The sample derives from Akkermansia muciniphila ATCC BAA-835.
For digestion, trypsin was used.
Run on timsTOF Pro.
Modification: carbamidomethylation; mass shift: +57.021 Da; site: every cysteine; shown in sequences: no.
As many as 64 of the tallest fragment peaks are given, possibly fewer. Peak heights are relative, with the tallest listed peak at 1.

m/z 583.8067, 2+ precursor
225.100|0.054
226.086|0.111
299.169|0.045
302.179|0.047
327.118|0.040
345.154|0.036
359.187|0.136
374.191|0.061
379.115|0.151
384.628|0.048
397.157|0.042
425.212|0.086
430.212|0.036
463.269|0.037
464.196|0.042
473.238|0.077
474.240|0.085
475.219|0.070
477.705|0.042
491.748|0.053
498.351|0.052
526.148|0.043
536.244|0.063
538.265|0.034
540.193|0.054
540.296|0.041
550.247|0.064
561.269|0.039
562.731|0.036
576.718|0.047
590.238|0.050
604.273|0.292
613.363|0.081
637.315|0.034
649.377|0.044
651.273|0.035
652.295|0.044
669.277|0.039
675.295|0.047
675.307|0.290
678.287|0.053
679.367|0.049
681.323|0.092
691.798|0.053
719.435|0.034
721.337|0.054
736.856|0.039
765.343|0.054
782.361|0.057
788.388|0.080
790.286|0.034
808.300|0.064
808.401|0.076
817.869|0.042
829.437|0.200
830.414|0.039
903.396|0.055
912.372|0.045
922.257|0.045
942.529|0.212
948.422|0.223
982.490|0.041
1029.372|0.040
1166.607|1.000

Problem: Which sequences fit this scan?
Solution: SHLSEDLPIR, 0.90

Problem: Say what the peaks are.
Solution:
mz,ion
225.100,b2
425.212,b4
536.244,b5-H2O
540.296,y9 2+
613.363,y5
651.273,b6-H2O
669.277,b6
782.361,b7
829.437,y7
942.529,y8
1166.607,precursor

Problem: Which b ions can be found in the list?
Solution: b2, b4, b6 and b7.

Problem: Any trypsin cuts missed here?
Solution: No missed cleavages.

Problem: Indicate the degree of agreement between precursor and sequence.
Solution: From the calculated m/z, 583.8118, an error of -8.8 ppm follows.